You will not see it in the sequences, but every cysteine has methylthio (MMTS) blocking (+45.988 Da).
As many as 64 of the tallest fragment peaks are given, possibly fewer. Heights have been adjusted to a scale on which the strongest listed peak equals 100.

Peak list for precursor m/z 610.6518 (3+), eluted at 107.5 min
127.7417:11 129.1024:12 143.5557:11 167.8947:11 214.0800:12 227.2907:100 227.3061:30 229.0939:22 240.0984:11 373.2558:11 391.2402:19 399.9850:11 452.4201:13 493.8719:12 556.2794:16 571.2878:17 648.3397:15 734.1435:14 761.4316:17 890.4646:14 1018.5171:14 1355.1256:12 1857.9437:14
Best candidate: NNVSVGIQQELQELMK
Estimated confidence: good
Mods: none
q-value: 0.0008
Neutral mass: 1828.934 Da
Stretches of unproven order: V3-G6, I7-Q8, Q12-E13, L14-K16
Interpreted peaks:
y1-H2O: 129.10
b2: 229.09
y3: 391.24
b6: 571.29
y5: 648.34
y6: 761.43
y7: 890.46
y8: 1018.52

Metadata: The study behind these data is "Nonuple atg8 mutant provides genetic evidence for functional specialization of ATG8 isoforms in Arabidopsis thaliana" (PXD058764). The specimen is from Arabidopsis thaliana. Conditions of this sample: strain: Col-0; material: seedlings, 7-day-old; extract: streptavidin pull-down of biotinylated proteins, on-bead trypsin digest. Proteolysis: trypsin. Acquired on Orbitrap Exploris 480 with HCD.